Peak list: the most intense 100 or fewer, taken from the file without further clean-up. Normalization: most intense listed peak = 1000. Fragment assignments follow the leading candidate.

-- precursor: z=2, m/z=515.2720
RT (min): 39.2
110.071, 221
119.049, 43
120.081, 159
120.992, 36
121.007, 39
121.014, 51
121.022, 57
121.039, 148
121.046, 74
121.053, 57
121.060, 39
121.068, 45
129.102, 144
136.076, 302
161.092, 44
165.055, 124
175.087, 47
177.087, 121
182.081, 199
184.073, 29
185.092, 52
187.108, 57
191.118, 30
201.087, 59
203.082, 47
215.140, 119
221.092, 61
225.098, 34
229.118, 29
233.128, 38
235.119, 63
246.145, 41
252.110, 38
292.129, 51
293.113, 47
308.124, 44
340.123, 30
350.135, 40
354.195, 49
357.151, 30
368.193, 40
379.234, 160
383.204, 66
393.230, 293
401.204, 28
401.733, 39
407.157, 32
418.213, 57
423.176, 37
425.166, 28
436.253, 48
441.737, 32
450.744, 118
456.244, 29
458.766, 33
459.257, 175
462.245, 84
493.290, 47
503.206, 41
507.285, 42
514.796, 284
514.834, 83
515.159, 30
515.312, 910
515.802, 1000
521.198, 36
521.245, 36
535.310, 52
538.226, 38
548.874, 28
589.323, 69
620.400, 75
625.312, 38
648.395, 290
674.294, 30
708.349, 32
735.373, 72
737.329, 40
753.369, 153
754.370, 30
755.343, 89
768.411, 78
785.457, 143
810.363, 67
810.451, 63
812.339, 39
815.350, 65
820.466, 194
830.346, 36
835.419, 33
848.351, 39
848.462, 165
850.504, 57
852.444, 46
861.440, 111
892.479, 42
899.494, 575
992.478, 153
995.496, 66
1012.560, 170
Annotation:
110.071	imm H
136.076	imm Y
182.081	y1
225.098	b2
340.123	b3
368.193	b7²⁺
521.245	b5-H2O
735.373	b7
820.466	a8
848.462	b8
892.479	y8
Leading candidate: HSDKAPVLY, 0.90
Formula: C47H72N12O14
Share of listed intensity explained: 13%
Cleavages seen: 5 of 8
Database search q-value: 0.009
Protein match: Retroelement silencing factor 1 (RESF1, Q9HCM1)
Likely co-fragmented peptide: HRAGLLHNI [z=2] - y2 246.145, y3 383.204, b5 535.310, b6 648.395, b7 785.457, b8 899.494

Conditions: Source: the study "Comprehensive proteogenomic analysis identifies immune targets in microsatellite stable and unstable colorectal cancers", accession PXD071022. Organism(s): Homo sapiens. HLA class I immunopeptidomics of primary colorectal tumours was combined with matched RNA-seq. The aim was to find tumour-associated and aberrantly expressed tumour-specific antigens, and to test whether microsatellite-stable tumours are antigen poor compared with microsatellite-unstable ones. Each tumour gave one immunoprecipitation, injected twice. Recorded for this sample: material: primary tumor tissue (colon); clinical group: colorectal adenocarcinoma; extract: HLA class I peptides (W6/32 immunoprecipitation). No digest: the peptides were measured without adding a protease. Instrument = Orbitrap Ascend.